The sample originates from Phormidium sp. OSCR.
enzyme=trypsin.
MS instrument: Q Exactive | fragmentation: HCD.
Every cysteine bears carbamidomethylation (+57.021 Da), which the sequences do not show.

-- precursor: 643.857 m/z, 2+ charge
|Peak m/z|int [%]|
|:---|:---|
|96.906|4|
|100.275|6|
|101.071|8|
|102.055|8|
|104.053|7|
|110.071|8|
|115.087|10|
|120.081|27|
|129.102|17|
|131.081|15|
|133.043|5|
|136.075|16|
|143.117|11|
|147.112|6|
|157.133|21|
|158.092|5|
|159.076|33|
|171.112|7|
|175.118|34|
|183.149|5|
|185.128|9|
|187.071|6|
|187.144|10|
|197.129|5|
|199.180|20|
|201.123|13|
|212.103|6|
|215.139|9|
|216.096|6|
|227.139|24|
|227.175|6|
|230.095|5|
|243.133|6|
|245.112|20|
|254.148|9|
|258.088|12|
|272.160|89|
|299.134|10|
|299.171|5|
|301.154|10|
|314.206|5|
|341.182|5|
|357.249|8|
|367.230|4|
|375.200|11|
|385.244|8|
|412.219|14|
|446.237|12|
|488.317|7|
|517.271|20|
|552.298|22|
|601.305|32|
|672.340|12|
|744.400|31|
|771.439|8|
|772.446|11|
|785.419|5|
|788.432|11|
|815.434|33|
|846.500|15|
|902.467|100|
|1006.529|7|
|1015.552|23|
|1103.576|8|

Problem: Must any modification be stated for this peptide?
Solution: No modification to report.

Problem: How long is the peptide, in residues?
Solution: Peptide length = 13 residues.

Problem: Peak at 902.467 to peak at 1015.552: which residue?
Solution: The step is 113.085; leucine or isoleucine (L/I) has residue mass 113.084 and matches it.

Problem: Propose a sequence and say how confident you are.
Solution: SALISAVQAAAER - 99%

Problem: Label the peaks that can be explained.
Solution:
101.071: imm Q
102.055: imm E
131.081: a2
143.117: internal-AV-CO
157.133: internal-AL-CO
158.092: y1-NH3
159.076: b2
171.112: internal-AV
175.118: y1
185.128: internal-AL
199.180: internal-LI-CO
201.123: internal-IS
227.175: internal-LI
254.148: b3-H2O
272.160: b3
299.171: internal-AVQ
314.206: internal-LIS
357.249: a4
367.230: b4-H2O
375.200: y3
385.244: b4
446.237: y4
517.271: y5
744.400: y7
815.434: y8
902.467: y9
1015.552: y10

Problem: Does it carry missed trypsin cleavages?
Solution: The peptide contains none.

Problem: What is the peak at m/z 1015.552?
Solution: The signal at m/z 1015.552 corresponds to y10, namely the last 10 residues (ISAVQAAAER), charge 1+.